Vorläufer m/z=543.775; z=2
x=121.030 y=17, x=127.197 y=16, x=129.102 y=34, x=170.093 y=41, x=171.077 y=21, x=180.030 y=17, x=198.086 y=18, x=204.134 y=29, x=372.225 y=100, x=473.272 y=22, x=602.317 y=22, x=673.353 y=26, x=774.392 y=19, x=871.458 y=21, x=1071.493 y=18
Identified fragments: 204.134 -> y2, 372.225 -> y4, 473.272 -> y5, 602.317 -> y6, 673.353 -> y7, 871.458 -> y9, 129.102 -> y1-H2O, 198.086 -> b2-H2O
Leading candidate: QSPTAETPAGK
Reliability: confident, 99%
Backbone bonds with an ion: 6 of 10
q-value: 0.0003
Measured neutral mass: 1085.535 Da
Termini: one end was not made by the enzyme
Order not shown by the fragments: Q1-S2, P3-T4, P8-A9, G10-K11

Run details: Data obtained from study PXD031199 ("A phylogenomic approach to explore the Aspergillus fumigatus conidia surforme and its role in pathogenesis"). The sample: material: conidial surface peptides (trypsin shaving); medium: potato dextrose agar. The enzyme used for digestion was trypsin. Instrument of acquisition: Q Exactive HF.